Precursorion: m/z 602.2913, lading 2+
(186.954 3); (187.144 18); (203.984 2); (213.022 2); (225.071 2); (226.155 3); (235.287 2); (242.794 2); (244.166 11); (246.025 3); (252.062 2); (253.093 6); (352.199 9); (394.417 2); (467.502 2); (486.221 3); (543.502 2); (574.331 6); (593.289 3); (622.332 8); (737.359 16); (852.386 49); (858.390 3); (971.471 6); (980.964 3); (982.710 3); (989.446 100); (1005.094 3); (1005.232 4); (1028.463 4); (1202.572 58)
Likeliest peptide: TLHDDNAYVR
Posterior probability: 90%
Also possible: none found
PTMs: none | Formula: C51H78N16O18 | Calculated monoisotopic mass: 1202.5680 Da | Mass error: +0.0 ppm | Backbone bonds with an ion: 4 of 9 | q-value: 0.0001 | Protein: AP-1 complex subunit beta-1 (APL2, P36000) | Measured neutral mass: 1202.568 Da | Stretches of unproven order: T1-L2, N6-R10
Peak labels: 622.332 [y5], 737.359 [y6 +D], 852.386 [y7 +D], 989.446 [y8 +H], 352.199 [b3 +TLH], 486.221 [y8-H2O²⁺], 187.144 [a2], 593.289 [prec-H2O²⁺], 253.093 [internal-HD]

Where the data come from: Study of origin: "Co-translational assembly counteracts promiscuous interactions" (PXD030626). Organism: Saccharomyces cerevisiae. Sample conditions: material: affinity pull-down eluate. Digestion protease: trypsin. The instrument in this experiment was Orbitrap Fusion Lumos. Fragment m/z values are singly charged equivalents where a charge could be assigned, and as recorded otherwise.